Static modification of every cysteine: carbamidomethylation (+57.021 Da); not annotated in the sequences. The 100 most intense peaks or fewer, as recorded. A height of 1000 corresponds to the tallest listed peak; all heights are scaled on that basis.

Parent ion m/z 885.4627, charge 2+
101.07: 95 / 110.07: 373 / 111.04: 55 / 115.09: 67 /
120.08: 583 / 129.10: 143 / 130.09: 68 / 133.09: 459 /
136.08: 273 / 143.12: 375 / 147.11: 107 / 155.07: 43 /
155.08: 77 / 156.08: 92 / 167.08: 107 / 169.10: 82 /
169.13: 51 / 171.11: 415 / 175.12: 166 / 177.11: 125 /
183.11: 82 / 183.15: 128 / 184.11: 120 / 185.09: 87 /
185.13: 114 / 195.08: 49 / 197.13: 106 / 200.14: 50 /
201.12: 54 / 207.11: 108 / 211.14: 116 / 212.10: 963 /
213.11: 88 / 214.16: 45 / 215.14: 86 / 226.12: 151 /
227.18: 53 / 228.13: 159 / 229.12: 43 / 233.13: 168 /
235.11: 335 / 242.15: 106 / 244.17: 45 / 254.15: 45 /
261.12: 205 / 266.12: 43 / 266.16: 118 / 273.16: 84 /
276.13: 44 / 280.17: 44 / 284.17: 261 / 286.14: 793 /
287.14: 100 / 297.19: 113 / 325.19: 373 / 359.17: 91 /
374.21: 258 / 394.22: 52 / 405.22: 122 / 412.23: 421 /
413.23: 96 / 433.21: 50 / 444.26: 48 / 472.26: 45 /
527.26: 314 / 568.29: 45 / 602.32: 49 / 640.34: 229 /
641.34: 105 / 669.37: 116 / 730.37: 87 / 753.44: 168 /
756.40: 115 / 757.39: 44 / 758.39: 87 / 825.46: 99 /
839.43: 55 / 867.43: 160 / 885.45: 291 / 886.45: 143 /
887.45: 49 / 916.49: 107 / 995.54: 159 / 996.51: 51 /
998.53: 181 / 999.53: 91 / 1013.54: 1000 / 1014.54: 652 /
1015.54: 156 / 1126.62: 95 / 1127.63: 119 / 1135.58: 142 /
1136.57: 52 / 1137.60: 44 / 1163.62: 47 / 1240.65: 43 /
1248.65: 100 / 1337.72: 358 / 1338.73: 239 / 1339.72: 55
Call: GLDFPNLPYLIDGAHK (very high)
Chemical formula: C83H124N20O23; Calculated monoisotopic mass: 1768.9148 Da; Mass error: -2.2 ppm; Explained intensity: 66%; Bonds covered: 11 of 15; Measured neutral mass: 1768.911 Da; Order not shown by the fragments: G1-L2, P5-N6, Y9-L10, G13-A14
Peak assignments:
* 110.07 = immonium H
* 120.08 = immonium F
* 129.10 = y1-H2O+
* 130.09 = y1-NH3+
* 136.08 = immonium Y
* 143.12 = a2+
* 147.11 = y1+
* 171.11 = b2+
* 183.15 = internal LP-CO
* 184.11 = internal PN-CO
* 200.14 = internal NL-CO
* 201.12 = internal LD-CO
* 211.14 = internal LP
* 212.10 = internal PN
* 213.11 = internal PN iso1
* 227.18 = internal LI
* 228.13 = internal NL
* 229.12 = internal LD
* 233.13 = internal PY-CO
* 261.12 = internal PY
* 266.12 = internal GAH
* 266.16 = y2-H2O+
* 284.17 = y2+
* 286.14 = b3+
* 287.14 = b3+ iso1
* 325.19 = internal PNL
* 359.17 = internal FPN
* 374.21 = internal LPY
* 394.22 = y4-H2O+
* 412.23 = y4+
* 413.23 = y4+ iso1
* 433.21 = b4+
* 472.26 = internal FPNL
* 527.26 = y5+
* 602.32 = internal PYLID
* 640.34 = y6+
* 669.37 = y12++
* 757.39 = b7+
* 916.49 = y8+
* 995.54 = y9-H2O+
* 996.51 = y9-NH3+
* 1013.54 = y9+
* 1014.54 = y9+ iso1
* 1015.54 = y9+ iso2
* 1126.62 = y10+
* 1337.72 = y12+
* 1338.73 = y12+ iso1
* 1339.72 = y12+ iso2

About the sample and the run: The sample comes from Homo sapiens. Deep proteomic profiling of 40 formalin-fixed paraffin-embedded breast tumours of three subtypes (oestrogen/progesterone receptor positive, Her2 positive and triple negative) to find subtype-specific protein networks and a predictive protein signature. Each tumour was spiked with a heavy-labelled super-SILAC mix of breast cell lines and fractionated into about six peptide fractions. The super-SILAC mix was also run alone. Experimental condition: material: breast tumour tissue (FFPE) spiked with super-SILAC mix. The technique used to fragment the peptides was HCD.